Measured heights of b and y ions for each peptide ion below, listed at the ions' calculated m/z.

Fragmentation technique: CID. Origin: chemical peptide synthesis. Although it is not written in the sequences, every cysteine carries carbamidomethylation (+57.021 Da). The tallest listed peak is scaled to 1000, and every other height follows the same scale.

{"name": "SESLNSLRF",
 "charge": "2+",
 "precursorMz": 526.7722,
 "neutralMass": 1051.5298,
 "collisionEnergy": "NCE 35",
 "mzs": [166.086, 217.082, 304.114, 318.677, 322.187, 375.219, 417.198, 418.735, 435.271, 444.233, 483.256, 522.303, 531.241, 618.273, 636.346, 731.357, 749.430, 836.462, 887.458, 965.505],
 "intensities": [80, 325, 159, 1, 226, 57, 165, 108, 286, 442, 56, 156, 1, 46, 1000, 55, 160, 641, 162, 1],
 "label": ["y1", "b2", "b3", "y5^2", "y2", "y6^2", "b4", "y7^2", "y3", "b8^2", "y8^2", "y4", "b5", "b6", "y5", "b7", "y6", "y7", "b8", "y8"]}

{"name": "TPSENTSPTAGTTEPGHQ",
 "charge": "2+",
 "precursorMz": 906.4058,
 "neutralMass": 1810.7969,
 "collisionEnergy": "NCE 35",
 "mzs": [284.135, 286.140, 341.157, 415.182, 438.210, 449.207, 529.225, 548.257, 567.252, 591.773, 630.273, 642.297, 668.300, 699.318, 717.305, 769.348, 807.356, 814.358, 826.369, 833.371, 855.882, 897.406, 915.405, 986.443, 998.454, 1043.464, 1095.506, 1144.512, 1182.539, 1245.559, 1283.586, 1374.602, 1397.629, 1471.655, 1526.672, 1528.676, 1613.704, 1665.735, 1710.757],
 "intensities": [38, 5, 18, 33, 549, 8, 67, 10, 54, 4, 58, 2, 77, 148, 88, 76, 61, 12, 325, 366, 99, 294, 16, 75, 47, 22, 1000, 33, 369, 36, 137, 343, 114, 6, 25, 21, 38, 3, 1],
 "label": ["y2", "b3", "y3", "b4", "y4", "y9^2", "b5", "y11^2", "y5", "y12^2", "b6", "y13^2", "y6", "y14^2", "b7", "y7", "y16^2", "b8", "y8", "b17^2", "y17^2", "y9", "b9", "b10", "y10", "b11", "y11", "b12", "y12", "b13", "y13", "b14", "y14", "b15", "y15", "b16", "y16", "b17", "y17"]}

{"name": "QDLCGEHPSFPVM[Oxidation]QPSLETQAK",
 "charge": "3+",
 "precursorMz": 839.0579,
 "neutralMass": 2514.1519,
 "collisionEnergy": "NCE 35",
 "mzs": [244.093, 288.653, 345.195, 346.208, 357.177, 437.237, 447.256, 469.195, 501.267, 512.711, 517.208, 574.229, 574.784, 576.299, 586.245, 634.772, 672.845, 689.383, 703.272, 746.379, 757.824, 776.415, 789.895, 821.853, 873.468, 906.951, 913.895, 937.383, 970.438, 971.472, 999.983, 1001.526, 1024.415, 1079.998, 1085.483, 1136.541, 1148.562, 1149.512, 1171.484, 1185.031, 1194.054, 1247.630, 1344.683, 1367.605, 1491.751, 1514.640, 1578.783, 1675.836, 1812.895],
 "intensities": [13, 3, 14, 51, 60, 74, 97, 22, 41, 41, 36, 21, 130, 119, 36, 64, 917, 105, 87, 380, 181, 119, 106, 879, 1000, 188, 34, 17, 67, 57, 189, 334, 40, 154, 54, 317, 259, 125, 232, 50, 52, 45, 124, 80, 30, 16, 9, 12, 3],
 "label": ["b2", "y5^2", "y6^2", "y3", "b3", "y8^2", "y4", "b8^2", "y9^2", "b9^2", "b4", "b5", "y10^2", "y5", "b10^2", "b11^2", "y12^2", "y6", "b6", "y13^2", "b13^2", "y7", "y14^2", "b14^2", "y8", "y16^2", "b16^2", "b8", "b17^2", "y17^2", "y18^2", "y9", "b9", "y19^2", "b19^2", "y20^2", "y10", "b20^2", "b10", "b21^2", "y21^2", "y11", "y12", "b12", "y13", "b13", "y14", "y15", "y16"]}